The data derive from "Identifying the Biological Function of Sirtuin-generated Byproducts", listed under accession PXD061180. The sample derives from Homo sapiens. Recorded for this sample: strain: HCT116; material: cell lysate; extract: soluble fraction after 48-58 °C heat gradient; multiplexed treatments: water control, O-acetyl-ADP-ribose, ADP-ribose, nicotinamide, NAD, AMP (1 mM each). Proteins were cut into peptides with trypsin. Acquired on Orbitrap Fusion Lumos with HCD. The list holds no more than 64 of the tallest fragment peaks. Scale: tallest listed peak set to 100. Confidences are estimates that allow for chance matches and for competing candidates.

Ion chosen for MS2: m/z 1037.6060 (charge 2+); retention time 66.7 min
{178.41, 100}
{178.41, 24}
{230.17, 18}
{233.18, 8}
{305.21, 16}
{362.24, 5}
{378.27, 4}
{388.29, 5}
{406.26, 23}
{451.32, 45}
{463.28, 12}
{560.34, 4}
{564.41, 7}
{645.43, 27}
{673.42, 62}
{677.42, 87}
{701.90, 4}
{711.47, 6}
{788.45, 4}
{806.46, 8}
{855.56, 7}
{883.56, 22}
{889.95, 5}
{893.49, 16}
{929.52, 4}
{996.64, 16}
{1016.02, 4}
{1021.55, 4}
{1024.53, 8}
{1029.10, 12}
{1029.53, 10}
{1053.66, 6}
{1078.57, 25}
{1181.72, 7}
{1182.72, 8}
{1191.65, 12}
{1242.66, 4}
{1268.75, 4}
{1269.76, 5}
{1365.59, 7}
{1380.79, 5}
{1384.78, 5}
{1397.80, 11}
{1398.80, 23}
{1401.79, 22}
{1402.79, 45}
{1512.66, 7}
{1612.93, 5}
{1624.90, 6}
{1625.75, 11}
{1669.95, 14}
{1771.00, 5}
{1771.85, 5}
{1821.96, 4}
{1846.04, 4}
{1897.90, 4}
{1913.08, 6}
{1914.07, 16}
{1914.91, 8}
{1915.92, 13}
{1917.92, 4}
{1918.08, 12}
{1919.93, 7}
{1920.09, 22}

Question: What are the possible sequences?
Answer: [TMTpro]-TGPLPLLGQSEPEK[TMTpro] (99%)

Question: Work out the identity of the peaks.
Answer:
451.32 y1
677.42 y3
806.46 y4
893.49 y5
1021.55 y6
1078.57 y7
1191.65 y8
1401.79 y10
406.26 b1
463.28 b2
560.34 b3
673.42 b4
883.56 b6
996.64 b7
1053.66 b8
1181.72 b9
1268.75 b10
1397.80 b11
788.45 y4-H2O
378.27 a1
645.43 a4
855.56 a6
1029.10 precursor-NH3^2
305.21 tag ion
1182.72 b9+i
1269.76 b10+i

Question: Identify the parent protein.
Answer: D-glutamate cyclase, mitochondrial (DGLUCY, Q7Z3D6), residues 60 to 73.